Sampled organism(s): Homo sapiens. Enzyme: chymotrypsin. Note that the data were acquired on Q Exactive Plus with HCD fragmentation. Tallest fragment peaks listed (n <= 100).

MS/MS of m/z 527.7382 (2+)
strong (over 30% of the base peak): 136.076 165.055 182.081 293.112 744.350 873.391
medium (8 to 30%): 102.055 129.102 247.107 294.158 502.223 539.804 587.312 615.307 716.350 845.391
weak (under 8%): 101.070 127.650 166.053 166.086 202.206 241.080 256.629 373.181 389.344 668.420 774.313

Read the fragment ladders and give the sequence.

Given a precursor m/z of 527.7382 and a charge of 2+, the neutral mass equals 1053.462 Da.

b ladder, starting at 1.007 for a proton, read from the N-terminus:
b 373.181: +372.174 = maybe W + W
b 502.223: +129.042 = E
b 615.307: +113.084 = L/I
b 744.350: +129.043 = E
b 873.391: +129.041 = E
Last b ion to whole peptide (MH+, less water): 163.07 = Y

From these steps alone: [372.174]ELEEY. Any L could be I.

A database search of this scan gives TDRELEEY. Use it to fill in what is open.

- TDR: calculated 372.176, observed 372.174
Its calculated mass is 1053.461 Da, and the precursor gives 1053.462.

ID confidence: 0.99
What each peak is:
- y1, 182.081
- b6, 744.350
- Y immonium, 136.076
- b7, 873.391
- y2-H2O, 293.112
- b5, 615.307
- E immonium, 102.055
- a7, 845.391
- a6, 716.350
- b4, 502.223
- a5, 587.312
- b3, 373.181